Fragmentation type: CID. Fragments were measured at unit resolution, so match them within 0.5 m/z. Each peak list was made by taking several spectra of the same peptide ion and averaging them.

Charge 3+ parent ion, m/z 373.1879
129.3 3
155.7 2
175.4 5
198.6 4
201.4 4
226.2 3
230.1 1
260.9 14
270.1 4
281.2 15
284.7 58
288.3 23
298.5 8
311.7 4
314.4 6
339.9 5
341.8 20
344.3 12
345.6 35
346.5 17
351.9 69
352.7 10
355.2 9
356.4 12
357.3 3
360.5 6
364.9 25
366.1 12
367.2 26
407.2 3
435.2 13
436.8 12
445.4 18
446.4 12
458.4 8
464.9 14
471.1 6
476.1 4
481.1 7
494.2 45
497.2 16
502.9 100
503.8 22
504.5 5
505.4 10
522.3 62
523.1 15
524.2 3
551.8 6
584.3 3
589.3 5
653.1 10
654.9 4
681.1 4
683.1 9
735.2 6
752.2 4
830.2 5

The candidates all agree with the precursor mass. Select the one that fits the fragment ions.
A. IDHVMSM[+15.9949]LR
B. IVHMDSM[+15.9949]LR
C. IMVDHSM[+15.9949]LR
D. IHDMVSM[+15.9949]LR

A: IDHVMSM[+15.9949]LR. Matching the b and y ions to the spectrum gives 14 for A, 10 for B, 11 for C and 12 for D.

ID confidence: confident
Fragment annotation: y8++ = 502.9; y4 = 522.3; parent-H2O+++ = 367.2; y2 = 288.3; y7++ = 445.4; y3 = 435.2; y5 = 653.1; b6 = 683.1; b5++ = 298.5; b7 = 830.2; y6 = 752.2; y2-H2O = 270.1